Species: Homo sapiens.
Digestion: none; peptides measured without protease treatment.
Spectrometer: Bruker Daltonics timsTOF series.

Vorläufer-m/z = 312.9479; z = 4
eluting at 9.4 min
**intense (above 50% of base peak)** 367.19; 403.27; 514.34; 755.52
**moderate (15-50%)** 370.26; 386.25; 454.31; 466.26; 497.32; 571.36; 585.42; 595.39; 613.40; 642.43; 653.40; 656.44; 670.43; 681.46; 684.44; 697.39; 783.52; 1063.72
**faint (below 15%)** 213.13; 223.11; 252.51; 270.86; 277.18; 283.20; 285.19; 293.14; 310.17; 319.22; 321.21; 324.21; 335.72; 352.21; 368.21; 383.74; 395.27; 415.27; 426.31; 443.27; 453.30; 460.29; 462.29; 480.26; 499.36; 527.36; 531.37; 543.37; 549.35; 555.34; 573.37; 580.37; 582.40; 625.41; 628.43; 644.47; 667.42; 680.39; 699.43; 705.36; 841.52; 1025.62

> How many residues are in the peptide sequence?
11 residues.

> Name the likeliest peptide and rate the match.
1. RTKKVGIVGKY (confidence 0.99)

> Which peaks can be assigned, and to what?
310.17 is y2, 367.19 is y3, 466.26 is y4, 368.21 is y7²⁺, 386.25 is b3, 514.34 is b4, 613.40 is b5, 670.43 is b6, 335.72 is b6²⁺, 783.52 is b7, 293.14 is y2-NH3, 497.32 is b4-NH3, 595.39 is b5-H2O, 653.40 is b6-NH3, 383.74 is b7-NH3²⁺, 585.42 is a5, 642.43 is a6, 755.52 is a7, 285.19 is KVG internal

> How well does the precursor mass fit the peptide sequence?
Compared with the calculated m/z (312.9501), the error amounts to -7.1 ppm.

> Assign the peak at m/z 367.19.
At m/z 367.19 the ion is y3, which denotes the last 3 residues (GKY), charge 1+.

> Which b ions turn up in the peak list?
b3, b4, b5, b6 and b7.

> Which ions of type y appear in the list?
y2, y3, y4 and y7.